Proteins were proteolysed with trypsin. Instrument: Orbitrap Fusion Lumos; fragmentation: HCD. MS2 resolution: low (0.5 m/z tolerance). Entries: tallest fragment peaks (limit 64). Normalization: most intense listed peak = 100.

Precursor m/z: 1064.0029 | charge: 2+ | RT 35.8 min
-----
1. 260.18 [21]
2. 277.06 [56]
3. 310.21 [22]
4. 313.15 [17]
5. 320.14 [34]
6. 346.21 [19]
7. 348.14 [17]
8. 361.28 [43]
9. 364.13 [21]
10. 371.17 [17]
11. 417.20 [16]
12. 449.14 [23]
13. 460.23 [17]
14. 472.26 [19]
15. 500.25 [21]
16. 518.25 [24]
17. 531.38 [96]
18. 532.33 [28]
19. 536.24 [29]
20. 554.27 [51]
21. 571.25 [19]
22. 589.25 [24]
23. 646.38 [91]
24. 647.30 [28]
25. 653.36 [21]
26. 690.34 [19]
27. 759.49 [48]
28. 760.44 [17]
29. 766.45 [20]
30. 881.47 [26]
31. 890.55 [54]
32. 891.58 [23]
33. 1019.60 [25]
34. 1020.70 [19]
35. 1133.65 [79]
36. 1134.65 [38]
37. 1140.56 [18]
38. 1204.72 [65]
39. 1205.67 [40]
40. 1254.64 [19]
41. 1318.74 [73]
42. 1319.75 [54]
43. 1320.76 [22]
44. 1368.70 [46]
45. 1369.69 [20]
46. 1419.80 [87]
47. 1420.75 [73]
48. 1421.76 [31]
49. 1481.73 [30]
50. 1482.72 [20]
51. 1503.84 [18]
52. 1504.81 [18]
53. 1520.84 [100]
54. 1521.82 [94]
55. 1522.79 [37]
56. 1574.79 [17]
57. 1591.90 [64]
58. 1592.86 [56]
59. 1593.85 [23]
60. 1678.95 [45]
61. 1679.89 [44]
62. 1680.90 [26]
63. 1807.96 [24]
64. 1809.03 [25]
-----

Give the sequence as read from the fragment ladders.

The precursor sits at m/z 1064.0029 with charge 2+, so the neutral mass is 2125.991 Da.

y series read C-terminus first; origin at water plus a proton (19.018):
y2 260.18: +241.16 = tentatively K/Q + L/I, order unknown
y3 361.28: +101.10 = T
y5 531.38: +170.10 = tentatively A + V, or G + L/I, order unknown
y6 646.38: +115.00 = D
y7 759.49: +113.11 = L/I
y8 890.55: +131.06 = M
y9 1019.60: +129.05 = E
y10 1133.65: +114.05 = N
y11 1204.72: +71.07 = A
y12 1318.74: +114.02 = N
y13 1419.80: +101.06 = T
y14 1520.84: +101.04 = T
y15 1591.90: +71.06 = A
y16 1678.95: +87.05 = S
y17 1807.96: +129.01 = E
Interval from the last y ion to the full peptide (MH+): 319.04 = tentatively R + Y, order unknown

b series, reading in from the N-terminus, initial value a proton (1.007):
b ion 320.14: +319.13 = tentatively R + Y, order unknown
b ion 449.14: +129.00 = E
b ion 536.24: +87.10 = S
b ion 1368.70: +832.46 = a gap, not read here
b ion 1481.73: +113.03 = L/I

From these steps alone: <319.13>ESATTNANEMLD<170.10>T<241.16>. I and L are not distinguished.

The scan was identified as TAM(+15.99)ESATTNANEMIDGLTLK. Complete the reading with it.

319.13: TAM(+15.99), 319.120 by calculation
170.10: GL, 170.106 by calculation
241.16: LK, 241.179 by calculation
Whole peptide: calculated 2125.987 Da, measured 2125.991.

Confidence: firm, 99%
Ions assigned: 260.18 [y(2)], 320.14 [b(3)], 361.28 [y(3)], 449.14 [b(4)], 518.25 [b(5)-18], 531.38 [y(5)], 532.33 [y(5) 13C], 536.24 [b(5)], 589.25 [b(6)-18], 646.38 [y(6)], 647.30 [y(6) 13C], 690.34 [b(7)-18], 759.49 [y(7)], 760.44 [y(7) 13C], 890.55 [y(8)], 891.58 [y(8) 13C], 1019.60 [y(9)], 1020.70 [y(9) 13C], 1133.65 [y(10)], 1134.65 [y(10) 13C], 1204.72 [y(11)], 1205.67 [y(11) 13C], 1318.74 [y(12)], 1319.75 [y(12) 13C], 1368.70 [b(13)], 1369.69 [b(13) 13C], 1419.80 [y(13)], 1420.75 [y(13) 13C], 1481.73 [b(14)], 1482.72 [b(14) 13C], 1503.84 [y(14)-17], 1504.81 [y(14)-17 13C], 1520.84 [y(14)], 1521.82 [y(14) 13C], 1574.79 [y(15)-17], 1591.90 [y(15)], 1592.86 [y(15) 13C], 1678.95 [y(16)], 1679.89 [y(16) 13C], 1807.96 [y(17)], 1809.03 [y(17) 13C]